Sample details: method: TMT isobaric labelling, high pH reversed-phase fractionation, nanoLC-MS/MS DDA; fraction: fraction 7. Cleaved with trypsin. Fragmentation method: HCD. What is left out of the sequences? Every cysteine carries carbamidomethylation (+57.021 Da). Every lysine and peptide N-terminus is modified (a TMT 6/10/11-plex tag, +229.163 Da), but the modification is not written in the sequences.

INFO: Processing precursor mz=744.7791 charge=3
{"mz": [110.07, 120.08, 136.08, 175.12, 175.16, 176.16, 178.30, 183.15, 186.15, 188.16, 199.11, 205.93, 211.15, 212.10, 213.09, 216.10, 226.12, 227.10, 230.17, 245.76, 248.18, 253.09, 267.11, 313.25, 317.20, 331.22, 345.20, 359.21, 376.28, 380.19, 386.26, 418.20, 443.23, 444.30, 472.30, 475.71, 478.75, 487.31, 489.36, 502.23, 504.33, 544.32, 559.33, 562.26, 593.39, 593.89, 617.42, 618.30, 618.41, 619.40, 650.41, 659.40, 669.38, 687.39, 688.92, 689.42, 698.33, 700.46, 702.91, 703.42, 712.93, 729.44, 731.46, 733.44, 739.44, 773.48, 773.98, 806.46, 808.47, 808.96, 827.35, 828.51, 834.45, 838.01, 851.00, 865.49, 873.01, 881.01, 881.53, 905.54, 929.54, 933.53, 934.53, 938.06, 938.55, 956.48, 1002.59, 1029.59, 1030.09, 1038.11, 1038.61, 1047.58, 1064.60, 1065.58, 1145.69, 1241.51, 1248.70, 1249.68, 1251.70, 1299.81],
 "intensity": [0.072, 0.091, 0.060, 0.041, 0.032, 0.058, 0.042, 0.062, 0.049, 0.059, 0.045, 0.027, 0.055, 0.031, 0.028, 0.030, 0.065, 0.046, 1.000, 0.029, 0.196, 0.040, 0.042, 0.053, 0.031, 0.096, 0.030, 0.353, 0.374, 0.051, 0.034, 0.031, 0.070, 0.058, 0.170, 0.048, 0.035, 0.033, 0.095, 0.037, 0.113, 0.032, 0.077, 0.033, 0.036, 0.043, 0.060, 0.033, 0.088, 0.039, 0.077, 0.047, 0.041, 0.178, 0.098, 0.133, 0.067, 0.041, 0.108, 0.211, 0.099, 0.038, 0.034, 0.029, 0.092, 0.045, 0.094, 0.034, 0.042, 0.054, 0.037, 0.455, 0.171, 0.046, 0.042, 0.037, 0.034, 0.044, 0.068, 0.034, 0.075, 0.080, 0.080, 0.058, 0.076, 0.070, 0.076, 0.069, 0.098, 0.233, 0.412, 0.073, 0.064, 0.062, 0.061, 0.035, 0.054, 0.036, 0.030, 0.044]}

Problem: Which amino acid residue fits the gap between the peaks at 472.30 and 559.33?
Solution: A gap of 87.03 fits serine (S), residue mass 87.03.

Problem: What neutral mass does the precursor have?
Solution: The m/z less the proton mass (1.00728), all multiplied by 3, is 2231.315 Da.

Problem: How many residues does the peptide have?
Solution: Number of residues: 13.

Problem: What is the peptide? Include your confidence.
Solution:
- EISQFVNKPNLQK (99%)

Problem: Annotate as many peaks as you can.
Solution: 120.08 is imm F, 230.17 is whole tag, 331.22 is a1, 359.21 is b1, 376.28 is y1, 444.30 is a2, 472.30 is b2, 487.31 is y2-NH3, 504.33 is y2, 559.33 is b3, 593.39 is y6 2+, 617.42 is y3, 650.41 is y7 2+, 659.40 is a4, 669.38 is b4-H2O, 687.39 is b4, 702.91 is b8 2+, 731.46 is y4, 773.48 is y9 2+, 806.46 is a5, 808.47 is b10 2+, 828.51 is y5, 834.45 is b5, 881.01 is y11 2+, 933.53 is b6, 934.53 is b6 isotope, 1047.58 is b7, 1299.81 is y7